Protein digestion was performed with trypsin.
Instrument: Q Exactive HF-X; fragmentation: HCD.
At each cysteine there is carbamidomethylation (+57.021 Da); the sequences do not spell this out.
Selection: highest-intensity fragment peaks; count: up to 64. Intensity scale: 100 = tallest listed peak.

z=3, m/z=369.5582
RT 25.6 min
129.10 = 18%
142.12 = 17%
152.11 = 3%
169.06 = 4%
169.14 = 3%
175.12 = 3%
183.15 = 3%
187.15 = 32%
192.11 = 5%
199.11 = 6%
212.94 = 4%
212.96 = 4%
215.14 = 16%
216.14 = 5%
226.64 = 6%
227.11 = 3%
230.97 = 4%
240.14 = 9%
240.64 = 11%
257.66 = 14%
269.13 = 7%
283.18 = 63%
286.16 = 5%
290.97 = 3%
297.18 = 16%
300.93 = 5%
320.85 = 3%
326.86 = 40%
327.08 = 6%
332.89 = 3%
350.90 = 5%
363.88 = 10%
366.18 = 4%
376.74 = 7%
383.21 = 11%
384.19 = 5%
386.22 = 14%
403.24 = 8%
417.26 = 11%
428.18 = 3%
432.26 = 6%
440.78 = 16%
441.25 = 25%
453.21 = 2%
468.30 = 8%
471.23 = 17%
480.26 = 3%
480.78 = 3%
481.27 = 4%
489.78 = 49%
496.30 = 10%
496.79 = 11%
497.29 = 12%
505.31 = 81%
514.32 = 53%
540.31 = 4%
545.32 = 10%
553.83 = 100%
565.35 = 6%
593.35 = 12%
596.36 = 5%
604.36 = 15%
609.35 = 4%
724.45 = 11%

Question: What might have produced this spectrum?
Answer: PERPLPNRK (very strong)

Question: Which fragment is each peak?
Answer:
  553.83 p^2+
  505.31 y8^2+
  514.32 y4
  129.10 y1-H2O
  440.78 y7^2+
  297.18 b5^2+
  257.66 y4^2+
  593.35 b5
  497.29 y4-NH3
  383.21 b3
  417.26 y3
  240.64 b4^2+
  496.79 y8-NH3^2+
  724.45 y6
  363.88 p-NH3^3+
  496.30 y8-H2O^2+
  199.11 a2
  565.35 a5
  192.11 b3^2+
  366.18 b3-NH3
  227.11 b2
  480.78 b8^2+
  480.26 b4

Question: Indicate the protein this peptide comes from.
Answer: DEAD-box ATP-dependent RNA helicase CshA (cshA, A0AAW8RAM1, Carnobacterium divergens), residues 439 to 447.

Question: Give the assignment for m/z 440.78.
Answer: The peak at m/z 440.78 is y7^2+: the last 7 residues (RPLPNRK), charge 2+.

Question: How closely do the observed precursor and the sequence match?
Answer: Expected m/z 369.5525; deviation +15.5 ppm.